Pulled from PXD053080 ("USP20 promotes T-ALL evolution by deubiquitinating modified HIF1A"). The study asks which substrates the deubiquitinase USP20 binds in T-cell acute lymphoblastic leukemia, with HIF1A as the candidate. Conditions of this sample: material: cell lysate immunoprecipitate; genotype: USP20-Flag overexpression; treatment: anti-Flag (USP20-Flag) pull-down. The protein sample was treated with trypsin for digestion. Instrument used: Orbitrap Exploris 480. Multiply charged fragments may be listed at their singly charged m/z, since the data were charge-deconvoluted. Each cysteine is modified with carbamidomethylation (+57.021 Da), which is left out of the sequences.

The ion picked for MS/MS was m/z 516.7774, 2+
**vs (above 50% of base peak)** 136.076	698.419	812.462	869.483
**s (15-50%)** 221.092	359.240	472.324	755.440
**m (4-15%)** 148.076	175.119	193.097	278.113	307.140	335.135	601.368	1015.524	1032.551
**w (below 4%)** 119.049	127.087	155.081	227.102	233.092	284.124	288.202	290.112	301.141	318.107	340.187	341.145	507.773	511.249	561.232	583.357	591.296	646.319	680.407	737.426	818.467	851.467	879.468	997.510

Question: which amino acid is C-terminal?
Arginine (R)

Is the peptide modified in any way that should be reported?
No, none.

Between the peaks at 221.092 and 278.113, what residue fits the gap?
The distance between the peaks is 57.021, which fits the residue mass of glycine (G), 57.021.

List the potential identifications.
YGGGPEIAIR 99%

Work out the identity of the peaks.
127.087 → int GP-CO
136.076 → imm. Y
155.081 → int GP
175.119 → y1
193.097 → a2
221.092 → b2
227.102 → int PE
278.113 → b3
284.124 → int GPE
288.202 → y2
307.140 → a4
335.135 → b4
340.187 → int PEI
341.145 → int GGPE
359.240 → y3
472.324 → y4
507.773 → prec-H2O++
561.232 → b6
583.357 → y5-H2O
601.368 → y5
680.407 → y6-H2O
698.419 → y6
737.426 → y7-H2O
755.440 → y7
812.462 → y8
851.467 → y9-H2O
869.483 → y9
1032.551 → prec

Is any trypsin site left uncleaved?
None present.

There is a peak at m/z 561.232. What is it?
m/z 561.232 is identified as b6, representing the first 6 residues (YGGGPE), charge 1+.